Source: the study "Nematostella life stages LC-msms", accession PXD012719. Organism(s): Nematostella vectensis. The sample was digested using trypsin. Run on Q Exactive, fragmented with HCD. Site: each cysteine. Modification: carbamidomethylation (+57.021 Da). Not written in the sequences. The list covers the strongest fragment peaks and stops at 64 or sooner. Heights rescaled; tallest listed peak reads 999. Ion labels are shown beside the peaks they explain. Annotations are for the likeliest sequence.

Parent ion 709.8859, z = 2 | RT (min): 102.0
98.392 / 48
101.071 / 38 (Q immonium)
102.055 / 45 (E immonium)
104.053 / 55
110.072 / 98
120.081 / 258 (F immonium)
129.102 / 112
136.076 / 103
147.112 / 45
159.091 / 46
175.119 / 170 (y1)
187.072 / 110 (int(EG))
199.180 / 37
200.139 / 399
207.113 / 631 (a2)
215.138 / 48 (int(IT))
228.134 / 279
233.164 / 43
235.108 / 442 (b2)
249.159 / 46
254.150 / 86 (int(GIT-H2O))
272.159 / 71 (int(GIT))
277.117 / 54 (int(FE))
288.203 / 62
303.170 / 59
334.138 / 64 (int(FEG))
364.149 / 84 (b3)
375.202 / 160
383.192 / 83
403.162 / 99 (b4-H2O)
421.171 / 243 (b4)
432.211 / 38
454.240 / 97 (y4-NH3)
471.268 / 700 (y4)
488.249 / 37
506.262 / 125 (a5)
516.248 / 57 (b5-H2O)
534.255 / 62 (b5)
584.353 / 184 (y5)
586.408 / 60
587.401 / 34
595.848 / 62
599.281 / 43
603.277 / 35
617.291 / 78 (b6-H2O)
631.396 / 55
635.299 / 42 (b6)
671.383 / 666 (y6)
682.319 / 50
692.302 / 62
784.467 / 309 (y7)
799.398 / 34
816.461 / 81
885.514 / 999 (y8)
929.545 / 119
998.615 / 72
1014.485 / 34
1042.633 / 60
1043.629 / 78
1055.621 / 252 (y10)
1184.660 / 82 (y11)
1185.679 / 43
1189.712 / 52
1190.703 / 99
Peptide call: SFEGITLSIPQAR
Posterior probability: 0.99
Next best: -
Chemical formula: C63H103N17O20
Calculated monoisotopic mass: 1417.7565 Da
Bond coverage: 9 of 12
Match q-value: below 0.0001
Organism: Nematostella vectensis
Measured neutral mass: 1417.757 Da